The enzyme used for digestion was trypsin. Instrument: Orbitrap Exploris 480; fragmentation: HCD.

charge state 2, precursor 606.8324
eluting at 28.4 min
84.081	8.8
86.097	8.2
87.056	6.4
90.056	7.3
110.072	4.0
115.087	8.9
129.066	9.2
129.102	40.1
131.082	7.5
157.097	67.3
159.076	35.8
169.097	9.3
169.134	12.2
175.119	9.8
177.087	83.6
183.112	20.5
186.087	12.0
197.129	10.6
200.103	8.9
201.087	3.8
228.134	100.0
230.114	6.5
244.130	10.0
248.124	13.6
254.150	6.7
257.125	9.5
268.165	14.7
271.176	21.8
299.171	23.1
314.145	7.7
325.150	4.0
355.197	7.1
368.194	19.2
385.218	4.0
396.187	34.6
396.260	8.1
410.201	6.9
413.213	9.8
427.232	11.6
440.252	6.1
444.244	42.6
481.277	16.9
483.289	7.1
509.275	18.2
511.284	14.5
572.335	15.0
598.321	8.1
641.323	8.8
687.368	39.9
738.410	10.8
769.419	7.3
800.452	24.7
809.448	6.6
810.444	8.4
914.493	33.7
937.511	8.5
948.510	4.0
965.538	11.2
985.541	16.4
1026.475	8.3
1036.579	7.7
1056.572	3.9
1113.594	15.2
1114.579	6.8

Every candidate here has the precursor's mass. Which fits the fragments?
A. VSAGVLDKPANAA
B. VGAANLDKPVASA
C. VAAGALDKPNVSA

B

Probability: 99%
Identified fragments: b3 228.134 | y2 177.087 | b2 157.097 | y5 444.244 | a2 129.102 | y7 687.368 | y2-H2O 159.076 | b5-NH3 396.187 | y9 914.493 | y8 800.452 | b4 299.171 | a4 271.176 | b6-NH3 509.275 | y10 985.541 | y12 1113.594 | y6 572.335 | internal-PVA 268.165 | y3 248.124 | internal-PV-CO 169.134 | internal-AN 186.087 | b10 965.538 | internal-PV 197.129 | internal-DK 244.130 | b5 413.213 | internal-AAN 257.125 | internal-GA 129.066 | internal-GAA 200.103 | imm K-NH3 84.081 | b7 641.323 | imm L/I 86.097 | precursor-NH3^2 598.321 | internal-KPVA 396.260 | internal-GAAN 314.145 | b11 1036.579 | y1 90.056 | b8 769.419 | internal-PVAS 355.197 | y3-H2O 230.114 | imm N 87.056 | internal-DKPV 440.252 | b10-NH3 948.510 | b8^2 385.218 | y11 1056.572